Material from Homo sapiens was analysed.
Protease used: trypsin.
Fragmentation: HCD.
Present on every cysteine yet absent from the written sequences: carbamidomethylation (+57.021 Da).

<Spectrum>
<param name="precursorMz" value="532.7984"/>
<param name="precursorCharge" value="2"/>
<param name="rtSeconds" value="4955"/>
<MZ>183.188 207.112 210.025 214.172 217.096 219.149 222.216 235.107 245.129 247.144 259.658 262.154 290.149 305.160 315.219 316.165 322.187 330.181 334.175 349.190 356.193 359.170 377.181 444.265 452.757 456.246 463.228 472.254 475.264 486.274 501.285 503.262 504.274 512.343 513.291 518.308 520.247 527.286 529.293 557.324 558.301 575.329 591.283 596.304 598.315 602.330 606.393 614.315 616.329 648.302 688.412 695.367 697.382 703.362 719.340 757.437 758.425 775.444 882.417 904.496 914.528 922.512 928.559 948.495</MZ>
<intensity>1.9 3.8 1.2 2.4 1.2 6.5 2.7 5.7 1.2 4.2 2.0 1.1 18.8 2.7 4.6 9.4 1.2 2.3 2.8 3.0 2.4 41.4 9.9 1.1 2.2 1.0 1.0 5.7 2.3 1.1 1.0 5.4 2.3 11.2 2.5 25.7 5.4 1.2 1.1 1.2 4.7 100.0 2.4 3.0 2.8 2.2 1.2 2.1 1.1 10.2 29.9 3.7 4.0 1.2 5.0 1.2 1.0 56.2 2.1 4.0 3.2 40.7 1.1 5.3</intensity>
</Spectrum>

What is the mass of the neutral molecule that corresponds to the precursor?
Taking the proton mass 1.00728 off the m/z and then multiplying by 2 gives 1063.582 Da.

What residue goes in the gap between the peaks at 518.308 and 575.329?
They sit 57.021 apart, and that matches glycine (G) (residue mass 57.021).

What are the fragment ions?
y5 (575.33) | y7 (775.44) | b3-H2O (359.17) | y8 (922.51) | y6 (688.41) | y4 (518.31) | b2 (290.15) | b3 (377.18) | internal VF-CO (219.15) | internal FS (235.11) | b4-H2O (472.25) | y5-NH3 (558.30) | internal VF (247.14) | y8-H2O (904.50) | internal FS-CO (207.11) | a3 (349.19) | y2-NH3 (305.16) | y8-H2O²⁺ (452.76) | y4²⁺ (259.66) | internal FS-H2O (217.10) | y2 (322.19) | y7-H2O (757.44) | a2 (262.15) | y7-NH3 (758.43) | y4-NH3 (501.29)

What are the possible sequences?
(+43.01)-VFSIGPVFR, 0.99

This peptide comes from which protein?
Aspartate--tRNA ligase, cytoplasmic (DARS1, P14868), residues 265 to 273.

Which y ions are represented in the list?
y2, y4, y5, y6, y7 and y8.